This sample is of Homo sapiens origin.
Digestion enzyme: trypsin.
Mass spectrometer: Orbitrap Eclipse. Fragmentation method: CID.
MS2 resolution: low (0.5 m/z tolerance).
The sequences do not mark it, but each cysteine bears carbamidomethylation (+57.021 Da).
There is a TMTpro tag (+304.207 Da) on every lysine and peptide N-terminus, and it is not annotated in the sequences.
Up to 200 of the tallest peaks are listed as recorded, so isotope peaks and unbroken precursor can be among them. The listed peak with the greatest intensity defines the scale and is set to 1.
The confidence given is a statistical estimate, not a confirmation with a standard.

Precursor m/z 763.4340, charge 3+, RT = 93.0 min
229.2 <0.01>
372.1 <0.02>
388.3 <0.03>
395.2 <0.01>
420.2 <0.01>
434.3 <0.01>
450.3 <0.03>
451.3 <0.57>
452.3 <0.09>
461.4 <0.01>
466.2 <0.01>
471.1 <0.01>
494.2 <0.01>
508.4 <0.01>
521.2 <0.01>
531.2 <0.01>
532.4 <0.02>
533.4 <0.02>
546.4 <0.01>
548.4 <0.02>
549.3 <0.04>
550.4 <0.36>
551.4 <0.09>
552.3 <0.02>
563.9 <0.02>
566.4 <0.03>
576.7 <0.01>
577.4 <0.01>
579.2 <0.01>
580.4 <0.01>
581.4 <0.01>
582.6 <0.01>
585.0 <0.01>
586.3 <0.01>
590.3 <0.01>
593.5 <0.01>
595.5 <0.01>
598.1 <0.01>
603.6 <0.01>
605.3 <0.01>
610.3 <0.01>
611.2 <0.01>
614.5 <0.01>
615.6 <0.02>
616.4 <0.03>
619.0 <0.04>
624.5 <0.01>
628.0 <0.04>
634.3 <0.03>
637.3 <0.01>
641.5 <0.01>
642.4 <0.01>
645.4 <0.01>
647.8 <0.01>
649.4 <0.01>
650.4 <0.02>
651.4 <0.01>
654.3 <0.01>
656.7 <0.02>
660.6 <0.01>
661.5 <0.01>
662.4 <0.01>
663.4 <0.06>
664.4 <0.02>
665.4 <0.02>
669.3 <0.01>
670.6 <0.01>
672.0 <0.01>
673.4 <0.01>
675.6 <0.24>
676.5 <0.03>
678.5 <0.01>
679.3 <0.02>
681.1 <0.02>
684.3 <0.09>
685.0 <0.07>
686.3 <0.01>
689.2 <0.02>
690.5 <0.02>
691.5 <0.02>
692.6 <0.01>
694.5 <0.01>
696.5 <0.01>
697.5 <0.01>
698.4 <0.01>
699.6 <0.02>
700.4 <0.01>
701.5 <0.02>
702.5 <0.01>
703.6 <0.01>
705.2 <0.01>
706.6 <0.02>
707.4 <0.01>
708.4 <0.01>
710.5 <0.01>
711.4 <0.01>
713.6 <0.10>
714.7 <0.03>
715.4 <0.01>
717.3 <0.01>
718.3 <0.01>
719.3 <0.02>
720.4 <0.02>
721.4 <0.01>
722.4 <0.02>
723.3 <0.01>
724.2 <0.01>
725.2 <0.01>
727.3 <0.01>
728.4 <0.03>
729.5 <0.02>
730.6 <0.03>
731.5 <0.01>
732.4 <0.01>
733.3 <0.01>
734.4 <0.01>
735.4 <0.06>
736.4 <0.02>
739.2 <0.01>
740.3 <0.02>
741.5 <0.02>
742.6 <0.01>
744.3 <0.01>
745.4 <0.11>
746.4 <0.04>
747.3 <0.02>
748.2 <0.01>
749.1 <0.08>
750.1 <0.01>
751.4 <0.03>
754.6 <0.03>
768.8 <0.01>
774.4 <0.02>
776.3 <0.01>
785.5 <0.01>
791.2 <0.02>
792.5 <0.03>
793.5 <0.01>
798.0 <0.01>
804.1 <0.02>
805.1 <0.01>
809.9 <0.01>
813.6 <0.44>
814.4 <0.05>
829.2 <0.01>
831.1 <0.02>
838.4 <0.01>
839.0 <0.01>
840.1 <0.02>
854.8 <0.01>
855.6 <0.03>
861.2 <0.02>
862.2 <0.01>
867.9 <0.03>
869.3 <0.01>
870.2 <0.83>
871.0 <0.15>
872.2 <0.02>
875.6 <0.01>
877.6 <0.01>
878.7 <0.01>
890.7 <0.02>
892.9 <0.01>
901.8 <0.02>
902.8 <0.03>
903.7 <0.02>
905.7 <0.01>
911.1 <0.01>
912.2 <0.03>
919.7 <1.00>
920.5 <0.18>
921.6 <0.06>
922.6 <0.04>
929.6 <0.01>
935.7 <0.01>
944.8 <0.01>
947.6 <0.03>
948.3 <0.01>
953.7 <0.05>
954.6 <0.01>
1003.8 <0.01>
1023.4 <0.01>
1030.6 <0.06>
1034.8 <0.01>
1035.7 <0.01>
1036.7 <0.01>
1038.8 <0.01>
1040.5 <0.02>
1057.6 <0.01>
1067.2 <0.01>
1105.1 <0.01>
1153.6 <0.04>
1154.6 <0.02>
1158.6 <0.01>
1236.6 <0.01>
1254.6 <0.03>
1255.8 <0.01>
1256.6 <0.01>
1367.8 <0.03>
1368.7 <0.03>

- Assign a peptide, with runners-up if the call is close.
  EAGISDYLTIEELVK (secure)

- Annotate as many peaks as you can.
  919.7,b14²⁺
870.2,b13²⁺
451.3,y1
813.6,b12²⁺
550.4,y2
675.6,b10-H2O²⁺
745.4,b5-NH3
452.3,y1 iso1
551.4,y2 iso1
684.3,b10²⁺
663.4,y3
746.4,b5-NH3 iso1
1153.6,b8
1367.8,b10
792.5,y4
1254.6,b9
1368.7,b10 iso1
532.4,y2-H2O
664.4,y3 iso1
1154.6,b8 iso1
793.5,y4 iso1
1255.8,b9 iso1

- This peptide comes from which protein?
  Plasma alpha-L-fucosidase (FUCA2, Q9BTY2), residues 307 to 321.